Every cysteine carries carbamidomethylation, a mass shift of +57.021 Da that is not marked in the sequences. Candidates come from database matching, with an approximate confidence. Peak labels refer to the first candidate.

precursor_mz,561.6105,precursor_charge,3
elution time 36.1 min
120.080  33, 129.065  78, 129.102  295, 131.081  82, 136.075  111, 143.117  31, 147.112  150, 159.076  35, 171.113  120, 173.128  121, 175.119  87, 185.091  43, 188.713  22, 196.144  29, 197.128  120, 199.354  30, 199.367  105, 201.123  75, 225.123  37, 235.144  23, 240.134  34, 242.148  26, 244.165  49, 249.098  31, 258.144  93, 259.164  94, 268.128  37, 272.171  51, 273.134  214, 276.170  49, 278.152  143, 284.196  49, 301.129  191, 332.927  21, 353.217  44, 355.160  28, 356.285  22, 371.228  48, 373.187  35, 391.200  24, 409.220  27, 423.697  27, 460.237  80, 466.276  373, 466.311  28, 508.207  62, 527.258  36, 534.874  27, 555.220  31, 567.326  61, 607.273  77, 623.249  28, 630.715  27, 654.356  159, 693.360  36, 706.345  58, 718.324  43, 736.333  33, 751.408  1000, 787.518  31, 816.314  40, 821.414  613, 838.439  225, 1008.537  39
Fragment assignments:
ion	m/z
y1 +K	147.112
y2 +M	278.152
y4 +DD	508.207
y5 +V	607.273
y6 +V	706.345
b2 +QI	242.148
b6	736.333
y1-18	129.102
b2-17	225.123
b6-18	718.324
b7-18^2	423.697
Putative peptide: QINDQHQIVVDDMK
Chance of being right: 0.90
Modified residues: none
Chemical formula: C70H115N21O25S
Monoisotopic mass: 1681.8094 Da
Bond coverage: 7 of 13
Neutral mass: 1681.810 Da
Probably mixed in: LGLSPSTPPPR, charge 2, m/z 561.32; its peaks: b2 171.113, y1 175.119, y2 272.171, b3 284.196, b4 371.228, y4 466.276, y5 567.326, y6 654.356, y7 751.408, y8 838.439, y10 1008.537

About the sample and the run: Sample from Schistosoma mansoni. Recorded for this sample: material: esophageal fragment of adult worm; time: adult, 45 days after mouse infection. Proteins were cut into peptides with trypsin. These spectra were measured on Q Exactive HF.